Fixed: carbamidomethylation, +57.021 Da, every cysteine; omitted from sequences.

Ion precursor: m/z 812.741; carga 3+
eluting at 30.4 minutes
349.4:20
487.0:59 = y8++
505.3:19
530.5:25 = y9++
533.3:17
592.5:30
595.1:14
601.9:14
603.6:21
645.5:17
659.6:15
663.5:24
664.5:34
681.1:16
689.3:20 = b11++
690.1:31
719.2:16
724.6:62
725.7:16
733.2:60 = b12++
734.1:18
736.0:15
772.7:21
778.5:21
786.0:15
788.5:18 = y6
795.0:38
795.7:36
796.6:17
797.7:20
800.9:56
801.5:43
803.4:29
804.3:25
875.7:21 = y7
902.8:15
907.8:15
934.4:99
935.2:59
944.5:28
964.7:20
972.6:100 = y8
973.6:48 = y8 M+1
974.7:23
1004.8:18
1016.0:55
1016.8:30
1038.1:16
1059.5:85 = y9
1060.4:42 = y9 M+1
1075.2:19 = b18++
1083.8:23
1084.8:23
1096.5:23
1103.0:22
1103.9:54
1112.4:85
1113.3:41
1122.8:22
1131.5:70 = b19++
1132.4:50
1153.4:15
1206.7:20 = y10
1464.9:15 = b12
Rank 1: YLNTINHNIFFSPSQQEDLR
Reliability: almost certain
Modified residues: none
Molecular formula: C109H162N30O34
Matched intensity: 29%
Bond coverage: 7 of 19
Source protein: Glutaminyl_cyclase_-_putative (LINF_050014700, A0A6L0WHU8)
Organism: Leishmania infantum
Observed mass: 2435.201 Da

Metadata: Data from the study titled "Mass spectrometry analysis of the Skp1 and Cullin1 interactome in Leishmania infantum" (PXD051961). This one is from Leishmania infantum. The sample: material: promastigote cells; genotype: 3xmyc-mCherry::CUL1 tagged; treatment: anti-myc pull-down, bait CUL1; extract: anti-myc immunoprecipitate, on-bead tryptic digest. Cleavage enzyme: trypsin. Instrument used: LTQ Orbitrap Velos. Fragmentation used: CID. MS2 resolution: low (0.5 m/z tolerance).